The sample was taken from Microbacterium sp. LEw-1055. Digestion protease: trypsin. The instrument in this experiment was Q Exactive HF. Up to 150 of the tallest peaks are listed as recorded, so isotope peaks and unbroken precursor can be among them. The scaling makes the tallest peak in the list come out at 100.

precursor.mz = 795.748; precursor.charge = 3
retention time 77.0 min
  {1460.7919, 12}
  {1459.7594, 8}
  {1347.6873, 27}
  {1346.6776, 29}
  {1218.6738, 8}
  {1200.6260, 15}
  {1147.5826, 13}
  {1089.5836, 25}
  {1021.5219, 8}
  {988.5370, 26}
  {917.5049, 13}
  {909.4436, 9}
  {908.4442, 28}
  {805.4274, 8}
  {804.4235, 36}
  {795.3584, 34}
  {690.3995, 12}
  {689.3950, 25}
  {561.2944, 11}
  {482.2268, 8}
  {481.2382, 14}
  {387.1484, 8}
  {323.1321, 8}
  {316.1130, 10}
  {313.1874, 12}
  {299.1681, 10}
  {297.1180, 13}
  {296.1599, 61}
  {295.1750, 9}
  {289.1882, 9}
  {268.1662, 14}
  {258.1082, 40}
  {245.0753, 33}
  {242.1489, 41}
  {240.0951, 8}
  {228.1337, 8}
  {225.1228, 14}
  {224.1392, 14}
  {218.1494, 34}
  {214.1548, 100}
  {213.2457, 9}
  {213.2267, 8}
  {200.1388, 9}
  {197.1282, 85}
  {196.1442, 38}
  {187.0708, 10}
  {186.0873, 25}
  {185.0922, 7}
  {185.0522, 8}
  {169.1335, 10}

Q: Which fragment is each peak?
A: 218.1494 [y2] | 289.1882 [y3] | 561.2944 [y6] | 689.3950 [y7] | 804.4235 [y8] | 917.5049 [y9] | 988.5370 [y10] | 1089.5836 [y11] | 1346.6776 [y13] | 1459.7594 [y14] | 242.1489 [b2] | 313.1874 [b3] | 200.1388 [y2-H2O] | 1200.6260 [y12-NH3] | 224.1392 [b2-H2O] | 225.1228 [b2-NH3] | 295.1750 [b3-H2O] | 296.1599 [b3-NH3] | 481.2382 [b5-H2O] | 482.2268 [b5-NH3] | 908.4442 [b9-H2O] | 1021.5219 [b10-H2O] | 214.1548 [a2] | 186.0873 [int(AN)] | 187.0708 [int(AD)] | 228.1337 [int(NL)] | 240.0951 [int(EQ-H2O)] | 245.0753 [int(DE)] | 258.1082 [int(EQ)] | 299.1681 [int(ANL)] | 316.1130 [int(ADE)] | 387.1484 [int(AADE)] | 690.3995 [y7 isotope] | 805.4274 [y8 isotope] | 909.4436 [b9-H2O isotope] | 1347.6873 [y13 isotope]

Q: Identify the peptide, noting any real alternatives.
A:
1. QLAADEANLIEQTALDKNSAAAK - 99%